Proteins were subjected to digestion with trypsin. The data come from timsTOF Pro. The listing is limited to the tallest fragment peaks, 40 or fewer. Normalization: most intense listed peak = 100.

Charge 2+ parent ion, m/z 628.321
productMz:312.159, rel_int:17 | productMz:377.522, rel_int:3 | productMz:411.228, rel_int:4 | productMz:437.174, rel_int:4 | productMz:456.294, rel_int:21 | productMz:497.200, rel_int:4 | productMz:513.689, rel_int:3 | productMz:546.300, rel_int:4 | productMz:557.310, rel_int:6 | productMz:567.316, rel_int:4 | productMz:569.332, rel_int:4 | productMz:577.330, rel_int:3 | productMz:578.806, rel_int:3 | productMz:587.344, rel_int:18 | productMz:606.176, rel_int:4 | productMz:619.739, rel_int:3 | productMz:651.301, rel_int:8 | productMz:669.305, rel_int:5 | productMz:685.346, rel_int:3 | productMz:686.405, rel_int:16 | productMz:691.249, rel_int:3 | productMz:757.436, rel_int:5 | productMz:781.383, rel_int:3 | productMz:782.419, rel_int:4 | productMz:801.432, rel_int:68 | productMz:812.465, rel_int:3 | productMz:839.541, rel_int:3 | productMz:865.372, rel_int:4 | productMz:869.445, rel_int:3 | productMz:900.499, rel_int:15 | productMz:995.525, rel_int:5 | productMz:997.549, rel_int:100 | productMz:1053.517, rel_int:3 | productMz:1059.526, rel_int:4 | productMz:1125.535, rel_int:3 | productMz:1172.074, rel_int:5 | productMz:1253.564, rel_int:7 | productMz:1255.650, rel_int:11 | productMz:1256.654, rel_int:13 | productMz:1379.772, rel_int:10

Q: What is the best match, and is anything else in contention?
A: EEPVDVMPAIR - very strong

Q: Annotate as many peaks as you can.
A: 312.159 internal-PVD, 411.228 internal-PVDV, 456.294 y4, 587.344 y5, 651.301 b6-H2O, 669.305 b6, 686.405 y6, 801.432 y7, 900.499 y8, 997.549 y9

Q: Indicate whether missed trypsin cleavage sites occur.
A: No site was missed.

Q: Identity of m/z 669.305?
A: m/z 669.305 = b6; the first 6 residues (EEPVDV), charge 1+.